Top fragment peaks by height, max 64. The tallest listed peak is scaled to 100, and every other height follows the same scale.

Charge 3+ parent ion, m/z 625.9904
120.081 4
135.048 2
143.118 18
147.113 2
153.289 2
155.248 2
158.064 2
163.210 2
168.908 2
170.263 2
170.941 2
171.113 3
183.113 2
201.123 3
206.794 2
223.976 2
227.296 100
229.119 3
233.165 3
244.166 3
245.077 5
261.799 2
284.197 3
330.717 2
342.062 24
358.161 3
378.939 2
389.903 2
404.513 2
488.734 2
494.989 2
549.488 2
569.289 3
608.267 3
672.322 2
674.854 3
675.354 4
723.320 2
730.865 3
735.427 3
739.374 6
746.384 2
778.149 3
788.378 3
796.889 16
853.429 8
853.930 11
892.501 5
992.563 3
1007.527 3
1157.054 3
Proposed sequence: GLIDEVNQDFTNRINK
Est. probability: 0.90
Mods: none | Formula: C80H130N24O28 | Calculated monoisotopic mass: 1874.9486 Da | Precursor error: +0.4 ppm | Backbone bonds with an ion: 7 of 15 | Protein match: Fibrinogen alpha chain (FGA, P02671) | Position in protein: 72-87 | Taxon: Homo sapiens | Precursor neutral mass: 1874.949 Da | Residues the ladder does not order: G1-L2, V6-Q8, F10-N15
Assigned peaks:
Imm-F: 120.081
a2: 143.118
y1: 147.113
b2: 171.113
b3: 284.197
int(IDE): 358.161
y14(3+): 569.289
y11(2+): 674.854
y11(2+) isotope: 675.354
y12-NH3(2+): 730.865
y12(2+): 739.374
y13-NH3(2+): 788.378
y13(2+): 796.889
y14(2+): 853.429
y14(2+) isotope: 853.930
y7: 892.501
y8: 1007.527

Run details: Sample source (organism): Homo sapiens. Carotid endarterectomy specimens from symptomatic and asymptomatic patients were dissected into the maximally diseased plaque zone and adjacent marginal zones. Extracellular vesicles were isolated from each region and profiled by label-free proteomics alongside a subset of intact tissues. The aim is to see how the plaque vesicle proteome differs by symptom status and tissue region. enzyme=trypsin. The mass spectrometer used was Orbitrap Exploris 480, with HCD as the fragmentation method.